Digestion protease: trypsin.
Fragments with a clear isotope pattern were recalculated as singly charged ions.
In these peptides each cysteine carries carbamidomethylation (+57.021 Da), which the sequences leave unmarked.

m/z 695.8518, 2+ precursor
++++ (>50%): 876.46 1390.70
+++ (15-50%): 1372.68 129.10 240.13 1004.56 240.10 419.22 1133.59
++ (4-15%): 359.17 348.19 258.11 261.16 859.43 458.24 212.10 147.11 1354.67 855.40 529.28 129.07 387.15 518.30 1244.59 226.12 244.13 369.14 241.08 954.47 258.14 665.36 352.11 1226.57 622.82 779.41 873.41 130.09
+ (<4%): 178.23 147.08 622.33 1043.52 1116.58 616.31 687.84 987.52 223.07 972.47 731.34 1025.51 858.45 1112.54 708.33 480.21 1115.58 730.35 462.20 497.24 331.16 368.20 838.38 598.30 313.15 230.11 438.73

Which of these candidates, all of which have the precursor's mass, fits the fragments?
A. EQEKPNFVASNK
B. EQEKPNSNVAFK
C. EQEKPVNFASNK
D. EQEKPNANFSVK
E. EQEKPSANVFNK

A
Counting the matched b and y ions gives 17 for A, 10 for B, 14 for C, 10 for D and 10 for E.

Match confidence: 99%
Peak identities: y8 (876.46); precursor (1390.70); y1-H2O (129.10); internal-EK-H2O (240.13); y9 (1004.56); b2-H2O (240.10); y4 (419.22); y10 (1133.59); internal-PNF (359.17); y3 (348.19); b2 (258.11); y2 (261.16); y8-NH3 (859.43); internal-PNFV (458.24); internal-PN (212.10); y1 (147.11); b7-H2O (855.40); internal-PNFVA (529.28); b3 (387.15); y5 (518.30); b11 (1244.59); y2-NH3 (244.13); b3-H2O (369.14); b2-NH3 (241.08); b8-H2O (954.47); internal-EK (258.14); y6 (665.36); b11-H2O (1226.57); y11-NH3++ (622.82); y7 (779.41); b7 (873.41); y1-NH3 (130.09); y11-H2O++ (622.33); b9 (1043.52); y10-NH3 (1116.58); internal-PNFVAS (616.31); y9-NH3 (987.52); b8 (972.47); b9-H2O (1025.51); y8-H2O (858.45); b10-H2O (1112.54); b6-H2O (708.33); y10-H2O (1115.58); b4-H2O (497.24); y3-NH3 (331.16); a2 (230.11); y8++ (438.73)